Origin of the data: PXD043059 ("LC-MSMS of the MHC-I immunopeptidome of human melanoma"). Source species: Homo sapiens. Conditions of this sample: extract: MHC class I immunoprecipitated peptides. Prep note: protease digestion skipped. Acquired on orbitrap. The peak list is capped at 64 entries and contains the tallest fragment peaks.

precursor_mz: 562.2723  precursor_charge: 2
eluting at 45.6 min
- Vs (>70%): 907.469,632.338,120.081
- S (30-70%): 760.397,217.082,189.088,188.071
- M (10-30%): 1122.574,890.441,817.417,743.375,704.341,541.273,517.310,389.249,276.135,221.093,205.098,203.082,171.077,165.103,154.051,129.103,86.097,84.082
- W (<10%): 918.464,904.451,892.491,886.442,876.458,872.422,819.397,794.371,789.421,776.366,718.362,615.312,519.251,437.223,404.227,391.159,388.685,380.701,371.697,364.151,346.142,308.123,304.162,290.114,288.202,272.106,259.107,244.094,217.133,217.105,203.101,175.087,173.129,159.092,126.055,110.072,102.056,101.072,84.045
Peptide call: SEFQDQTRI [0.99]
Matched intensity: 65%
Backbone bonds with an ion: 6 of 8
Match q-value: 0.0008
Protein's organism: Homo sapiens
Measured neutral mass: 1122.530 Da
Residues whose order the peaks leave open: S1-E2, R8-I9
Labelled peaks: imm. E-H2O 84.045; imm. L/I 86.097; imm. Q 101.072; imm. E 102.056; imm. F 120.081; a2 189.088; b2 217.082; internal QD 244.094; internal FQ 276.135; y2 288.202; b3-H2O 346.142; b3 364.151; y6-H2O²⁺ 371.697; y6²⁺ 380.701; y3 389.249; internal FQD 391.159; y4 517.310; y5-NH3 615.312; y5 632.338; y6-NH3 743.375; y6 760.397; y7-NH3 890.441; y7 907.469